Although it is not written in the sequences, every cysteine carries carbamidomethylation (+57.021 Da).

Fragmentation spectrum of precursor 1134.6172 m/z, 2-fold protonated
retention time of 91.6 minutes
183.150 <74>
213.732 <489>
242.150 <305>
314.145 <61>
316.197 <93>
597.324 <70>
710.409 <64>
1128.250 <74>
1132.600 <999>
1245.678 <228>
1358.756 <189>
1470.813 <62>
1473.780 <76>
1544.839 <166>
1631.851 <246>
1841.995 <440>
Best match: LQGQPISADLLPSTYIEGLPR
Conf.: 90%
Alternative assignments: none
Theoretical neutral mass: 2267.2161 Da
Mass error: +1.6 ppm
Matched intensity: 76%
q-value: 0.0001
Species: Mus musculus
Order not fixed by the main ion series: L1-Q2, G3-Q4, P5-I6, P12-R21
Explained peaks:
183.150 <74> (none)
213.732 <489> (none)
242.150 <305> (b2)
314.145 <61> (int(QGQ))
316.197 <93> (none)
597.324 <70> (int(PISADL))
710.409 <64> (none)
1128.250 <74> (none)
1132.600 <999> (y10)
1245.678 <228> (y11)
1358.756 <189> (y12)
1470.813 <62> (none)
1473.780 <76> (y13)
1544.839 <166> (y14)
1631.851 <246> (y15)
1841.995 <440> (y17)

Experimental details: The origin of the sample is Mus musculus. Conditions of this sample: strain: mHippoE-2; material: hippocampal cell line lysate; extract: RNA pulldown, streptavidin-agarose, biotin elution. Proteolysis: trypsin. The instrument in this experiment was Q Exactive HF.